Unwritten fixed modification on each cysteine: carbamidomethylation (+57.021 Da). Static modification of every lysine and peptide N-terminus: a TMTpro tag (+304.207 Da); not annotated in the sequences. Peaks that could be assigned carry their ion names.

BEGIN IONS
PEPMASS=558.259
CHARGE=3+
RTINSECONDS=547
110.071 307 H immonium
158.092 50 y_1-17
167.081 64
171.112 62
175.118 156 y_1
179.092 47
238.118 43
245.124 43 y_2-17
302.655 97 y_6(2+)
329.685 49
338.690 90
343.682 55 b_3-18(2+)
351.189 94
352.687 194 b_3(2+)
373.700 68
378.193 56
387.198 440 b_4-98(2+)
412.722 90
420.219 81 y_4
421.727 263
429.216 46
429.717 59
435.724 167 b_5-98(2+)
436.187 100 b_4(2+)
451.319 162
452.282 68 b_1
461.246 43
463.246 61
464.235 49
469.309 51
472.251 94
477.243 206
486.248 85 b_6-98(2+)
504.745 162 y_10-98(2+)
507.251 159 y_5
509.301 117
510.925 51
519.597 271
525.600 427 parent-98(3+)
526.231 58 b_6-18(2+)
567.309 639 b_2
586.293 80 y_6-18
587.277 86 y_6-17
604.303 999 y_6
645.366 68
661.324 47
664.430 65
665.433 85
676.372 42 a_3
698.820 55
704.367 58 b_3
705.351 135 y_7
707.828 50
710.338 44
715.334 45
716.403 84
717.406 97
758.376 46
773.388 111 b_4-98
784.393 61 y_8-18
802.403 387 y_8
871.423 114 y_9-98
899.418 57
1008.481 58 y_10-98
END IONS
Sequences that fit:
#1 FDHS(+79.97)PTPSASSR (confidence 0.99)
Mods: phosphorylation on S4; Formula: C62[13C]7H107N18[15N]2O26P; Matched intensity: 65%; Bonds covered: 9 of 11; Source protein: Circadian locomoter output cycles protein kaput (CLOCK, O15516); Residues: 424-435; Species: Homo sapiens; Neutral mass: 1671.755 Da; Order taken from the database: A9-S11

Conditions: Organism of origin: Homo sapiens. Sample conditions: strain: RPE1; material: cells; tmt mix: wild type and Cdh1 mutant, barasertib and untreated. The digestion used trypsin. Measured on Orbitrap Eclipse (HCD).